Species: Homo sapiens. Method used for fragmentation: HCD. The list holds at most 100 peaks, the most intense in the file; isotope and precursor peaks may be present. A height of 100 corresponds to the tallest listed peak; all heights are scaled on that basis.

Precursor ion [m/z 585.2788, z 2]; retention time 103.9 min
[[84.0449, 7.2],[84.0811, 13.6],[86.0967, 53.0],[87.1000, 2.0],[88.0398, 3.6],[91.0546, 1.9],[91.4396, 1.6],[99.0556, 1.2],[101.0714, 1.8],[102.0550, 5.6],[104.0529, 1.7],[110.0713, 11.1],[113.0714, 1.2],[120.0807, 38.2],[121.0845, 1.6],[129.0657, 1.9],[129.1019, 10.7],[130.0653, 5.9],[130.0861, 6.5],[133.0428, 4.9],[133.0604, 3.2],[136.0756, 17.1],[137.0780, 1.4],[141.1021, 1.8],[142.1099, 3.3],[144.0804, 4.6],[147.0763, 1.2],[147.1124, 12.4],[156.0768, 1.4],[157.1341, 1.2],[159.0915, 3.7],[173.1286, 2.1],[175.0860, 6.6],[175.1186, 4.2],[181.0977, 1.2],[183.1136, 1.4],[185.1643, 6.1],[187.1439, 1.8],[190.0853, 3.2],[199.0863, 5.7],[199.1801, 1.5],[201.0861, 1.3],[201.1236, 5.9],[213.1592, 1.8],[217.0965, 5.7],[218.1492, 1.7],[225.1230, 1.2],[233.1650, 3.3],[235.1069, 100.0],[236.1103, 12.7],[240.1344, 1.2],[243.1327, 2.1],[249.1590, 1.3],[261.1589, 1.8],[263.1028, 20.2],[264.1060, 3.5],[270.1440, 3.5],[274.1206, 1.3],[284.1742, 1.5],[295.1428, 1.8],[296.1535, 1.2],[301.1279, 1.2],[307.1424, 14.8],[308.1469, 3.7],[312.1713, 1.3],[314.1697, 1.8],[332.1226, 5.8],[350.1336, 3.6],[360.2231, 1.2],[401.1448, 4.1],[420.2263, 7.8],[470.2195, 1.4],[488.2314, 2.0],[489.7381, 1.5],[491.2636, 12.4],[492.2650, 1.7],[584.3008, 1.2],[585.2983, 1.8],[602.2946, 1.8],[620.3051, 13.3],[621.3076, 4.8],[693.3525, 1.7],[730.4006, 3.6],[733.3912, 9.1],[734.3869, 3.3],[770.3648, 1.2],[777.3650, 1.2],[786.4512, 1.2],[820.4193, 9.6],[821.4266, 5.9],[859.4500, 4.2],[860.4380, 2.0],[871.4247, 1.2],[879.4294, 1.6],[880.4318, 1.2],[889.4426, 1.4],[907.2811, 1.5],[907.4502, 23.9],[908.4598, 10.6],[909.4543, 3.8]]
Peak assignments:
y1 +K	147.1124
y2 +C(cam)	307.1424
y3 +L	420.2263
y4 +A	491.2636
y5 +E	620.3051
y6 +L	733.3912
y7 +S	820.4193
y8 +S	907.4502
b2 +DF	263.1028
b3 +S	350.1336
y1-H2O	129.1019
y1-NH3	130.0861
y5-H2O	602.2946
y8-H2O	889.4426
b3-H2O	332.1226
a1	88.0398
a2	235.1069
SL-CO internal	173.1286
SL-H2O internal	183.1136
EA internal	201.0861
SL internal	201.1236
LE-H2O internal	225.1230
LE internal	243.1327
LC(cam) internal	274.1206
LEA internal	314.1697
immonium E-H2O	84.0449
immonium K-NH3	84.0811
immonium L/I	86.0967
immonium E	102.0550
immonium F	120.0807
immonium C(cam)	133.0428
immonium L/I isotope	87.1000
immonium F isotope	121.0845
a2 isotope	236.1103
b2 isotope	264.1060
y2 isotope	308.1469
y4 isotope	492.2650
y5 isotope	621.3076
y7 isotope	821.4266
y8 isotope	908.4598
Likeliest peptide: DFSSLEALC(cam)K (confidence 99%)
Formula: C50H80N12O18S | Monoisotopic mass: 1168.5434 Da | Mass error: -0.3 ppm | Cleavages seen: 8 of 9 | Protein: Threonine--tRNA ligase 1, cytoplasmic (TARS1, P26639) | Location: 198-207 | Protein's organism: Homo sapiens | Precursor neutral mass: 1168.543 Da